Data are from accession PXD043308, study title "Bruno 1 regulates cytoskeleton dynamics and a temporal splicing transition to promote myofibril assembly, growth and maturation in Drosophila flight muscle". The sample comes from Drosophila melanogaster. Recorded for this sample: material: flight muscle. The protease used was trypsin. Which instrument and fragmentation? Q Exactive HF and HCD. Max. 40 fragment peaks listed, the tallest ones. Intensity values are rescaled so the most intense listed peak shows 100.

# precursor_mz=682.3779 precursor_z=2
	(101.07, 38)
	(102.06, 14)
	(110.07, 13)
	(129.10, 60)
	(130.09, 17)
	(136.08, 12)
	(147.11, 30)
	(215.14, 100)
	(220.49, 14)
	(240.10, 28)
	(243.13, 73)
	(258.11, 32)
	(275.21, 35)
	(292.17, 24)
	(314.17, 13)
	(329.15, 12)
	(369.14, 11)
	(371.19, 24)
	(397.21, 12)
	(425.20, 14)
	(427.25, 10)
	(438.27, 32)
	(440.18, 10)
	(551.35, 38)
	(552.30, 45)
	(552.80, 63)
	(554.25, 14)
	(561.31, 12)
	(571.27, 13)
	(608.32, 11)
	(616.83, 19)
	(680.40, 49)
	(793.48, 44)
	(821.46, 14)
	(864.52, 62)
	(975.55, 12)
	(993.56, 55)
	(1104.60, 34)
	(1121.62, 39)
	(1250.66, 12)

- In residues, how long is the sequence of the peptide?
  Length: 11 residues.

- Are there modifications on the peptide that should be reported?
  No, nothing to report.

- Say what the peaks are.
    101.07 imm Q
  102.06 imm E
  129.10 y1-H2O
  130.09 y1-NH3
  136.08 imm Y
  147.11 y1
  215.14 a2
  240.10 int. EQ-H2O
  243.13 b2
  258.11 int. EQ
  275.21 y2
  292.17 int. YK
  314.17 int. EAI
  329.15 int. QEA
  371.19 b3
  427.25 int. AIEL
  438.27 y3
  551.35 y4
  552.30 y9-H2O^2+
  552.80 y9-NH3^2+
  554.25 b5-NH3
  561.31 y9^2+
  571.27 b5
  616.83 y10-H2O^2+
  680.40 y5
  793.48 y6
  864.52 y7
  975.55 y8-H2O
  993.56 y8
  1104.60 y9-NH3
  1121.62 y9
  1250.66 y10

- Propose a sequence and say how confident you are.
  {"LEQEAIELYKK": "99%"}

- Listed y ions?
  y1, y2, y3, y4, y5, y6, y7, y8, y9 and y10.

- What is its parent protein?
  Protein Obscurin (Obsc, A8DYP0), residues 456 to 466.